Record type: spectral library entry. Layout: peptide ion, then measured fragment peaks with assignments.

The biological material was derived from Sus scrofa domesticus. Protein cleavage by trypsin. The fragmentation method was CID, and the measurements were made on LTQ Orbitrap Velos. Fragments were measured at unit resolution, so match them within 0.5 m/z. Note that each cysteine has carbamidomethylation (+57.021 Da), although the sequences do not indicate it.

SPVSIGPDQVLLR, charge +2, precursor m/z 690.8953
215.36;4
266.23;6 (b3-H2O+)
284.14;8 (b3+)
341.25;6
353.25;13 (b4-H2O+)
362.37;4
371.42;6
401.60;4
407.32;5
420.90;4 (y7++)
427.76;5
456.08;8
466.15;17 (b5-H2O+)
467.19;5 (b5-H2O+ 13C)
481.25;6
484.25;8 (b5+)
500.18;6
504.20;5
506.29;6
523.36;11 (b6-H2O+)
541.24;7 (b6+)
548.66;4
558.57;6
559.33;5
570.49;35
571.44;8
598.86;4 (y11++)
604.57;15
614.00;6
624.52;4
627.22;7
628.51;10 (y5+)
633.54;6
640.48;5
646.37;3
647.35;6
648.18;6
653.89;4
654.49;4
658.70;7
659.99;7
662.27;3
663.85;3
723.70;6
754.89;6
790.52;5
840.54;36 (y7+)
841.57;17 (y7+ 13C)
855.16;13
855.92;6
862.44;7
897.59;100 (y8+)
898.58;35 (y8+ 13C)
911.07;4
946.88;5
980.70;4
1010.61;16 (y9+)
1011.60;6 (y9+ 13C)
1066.79;4
1097.67;19 (y10+)
1098.56;5 (y10+ 13C)
1120.73;4
1129.55;3
1196.72;4 (y11+)
Estimated confidence: confident, 99%

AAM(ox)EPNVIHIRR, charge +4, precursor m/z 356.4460
115.08;9 (a2+)
143.04;10 (b2+)
175.08;9 (y1+)
235.60;14
236.49;6
251.17;5
259.30;4
265.32;9
269.09;19
270.08;20
271.06;10
277.18;4
282.62;7
283.55;12
284.40;6
285.25;6
286.11;13
291.34;40 (y4++)
292.98;9
293.70;4
294.38;5
306.83;9 (b6-H2O++)
307.72;7
310.70;7
312.42;18
315.83;14 (b6++)
316.82;13
318.48;5
323.07;6
330.40;17
364.07;4
367.09;10
372.75;5
388.74;6
391.27;9
395.19;4
397.46;100 (y6++)
398.36;6
400.52;13
402.45;5
406.36;17
410.11;26
410.88;6
416.04;87
419.12;13 (b4+)
420.31;4 (b4+ 13C)
422.09;38 (b8++)
427.67;51 (y10+++)
428.39;6
432.23;9
439.82;4
445.59;20
446.30;10
451.31;11
454.59;17 (y7++)
459.78;8
460.49;7
494.64;9
502.98;18 (y8++)
558.67;8
567.32;7 (y9++)
612.29;6
613.32;6
630.36;10 (b6+)
Estimated confidence: confident, 99%

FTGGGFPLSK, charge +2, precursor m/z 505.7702
158.03;4
176.06;28
177.01;3
186.19;4
213.25;4
221.14;21 (a2+)
231.06;5
234.17;4 (y2+)
249.07;20 (b2+)
288.23;3 (b3-H2O+)
299.26;3
300.20;2
341.35;2
358.37;2
400.25;2
402.32;2 (b5-H2O+)
405.43;6
406.40;3
408.01;2
415.25;3
415.87;3
417.07;5
419.06;4
432.49;13 (y9++)
434.89;2
439.46;2
444.38;19 (y4+)
445.39;3 (y4+ 13C)
458.32;4
460.37;5
466.37;8
472.79;3
473.40;3
474.69;6
475.37;3
478.33;2
479.36;2
539.57;3
549.29;4 (b6-H2O+)
567.33;4 (b6+)
571.22;2
573.64;2
576.47;2
591.43;4 (y5+)
592.55;2
595.62;4
598.99;3
620.51;3
648.36;6 (y6+)
649.30;2 (y6+ 13C)
650.48;3
651.68;3
684.33;3
705.47;9 (y7+)
706.53;3 (y7+ 13C)
761.62;2
762.51;100 (y8+)
763.50;21 (y8+ 13C)
797.58;3
855.36;2
863.58;8 (y9+)
864.50;4 (b9+)
873.64;6
874.55;4
Estimated confidence: confident, 99%

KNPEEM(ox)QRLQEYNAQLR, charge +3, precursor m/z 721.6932
226.12;3
467.21;3
487.46;2 (y4+)
557.61;2
601.56;4 (y5+)
620.01;3
629.64;2
635.58;3
641.21;15 (y15+++)
642.05;3
646.27;2
655.24;2
657.67;4
667.68;5
673.76;3
679.15;8 (y16+++)
688.20;3
689.01;3
690.11;2
690.97;3
691.89;3
692.77;3
694.72;6
695.53;4
752.56;3
764.36;4
783.47;4
787.66;2
816.20;5
817.08;3
838.95;3
848.07;9 (y13++)
848.92;3
849.62;2
854.61;2
861.27;2
880.73;3
881.66;2
893.69;4 (y7+)
894.53;3
895.45;2
899.27;2
912.74;3 (y14++)
920.76;3
929.19;49
930.10;25
932.30;2
946.39;2
952.37;2
953.40;2
961.18;100 (y15++)
962.09;33
977.79;3
986.31;17 (b16-H2O++)
986.98;5
992.27;2
1009.72;8
1018.16;37 (y16++)
1018.89;8
1019.51;4
1021.52;2
1022.75;2
1023.71;6
1024.68;2
Estimated confidence: confident, 99%